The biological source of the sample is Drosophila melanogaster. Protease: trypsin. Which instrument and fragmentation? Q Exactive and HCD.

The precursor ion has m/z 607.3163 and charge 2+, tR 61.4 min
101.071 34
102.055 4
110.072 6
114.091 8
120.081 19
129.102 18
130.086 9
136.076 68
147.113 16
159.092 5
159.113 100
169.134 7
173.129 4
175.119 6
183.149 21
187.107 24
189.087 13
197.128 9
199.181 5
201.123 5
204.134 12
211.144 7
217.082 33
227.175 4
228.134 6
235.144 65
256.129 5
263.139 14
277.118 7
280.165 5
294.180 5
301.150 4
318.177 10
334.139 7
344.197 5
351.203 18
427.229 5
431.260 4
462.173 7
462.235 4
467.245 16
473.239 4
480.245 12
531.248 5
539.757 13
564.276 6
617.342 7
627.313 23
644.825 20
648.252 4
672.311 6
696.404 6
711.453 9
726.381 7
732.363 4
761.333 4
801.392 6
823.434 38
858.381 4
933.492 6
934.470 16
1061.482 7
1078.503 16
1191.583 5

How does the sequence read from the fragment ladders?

The neutral mass is 1212.618 Da for the 2+ precursor at m/z 607.3163.

y ladder, read from the C-terminal end, beginning with water plus a proton (19.018):
y1 147.113: +128.095 = K
y2 294.180: +147.067 = F
y3 351.203: +57.023 = G
y4 480.245: +129.042 = E
y5 627.313: +147.068 = F
y6 726.381: +99.068 = V
y7 823.434: +97.053 = P
Going from the last y ion to the whole peptide (MH+): 390.19 = residues not identified by this step

So far the sequence reads [390.19 Da]PVFEGFK, with masses in place of the unread parts.

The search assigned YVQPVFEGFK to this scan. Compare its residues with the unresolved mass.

390.19 = YVQ (calculated 390.190)
The peptide's calculated mass is 1212.618 Da.

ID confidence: 99%
Peak annotations: imm. Q (101.071), imm. E (102.055), imm. F (120.081), y1-H2O (129.102), y1-NH3 (130.086), imm. Y (136.076), y1 (147.113), a2 (235.144), b2 (263.139), y2 (294.180), FEG internal (334.139), PVF internal (344.197), y3 (351.203), y4-H2O (462.235), y8-H2O++ (467.245), PVFE internal (473.239), y4 (480.245), y5 (627.313), y6 (726.381), y7 (823.434), y8-NH3 (934.470)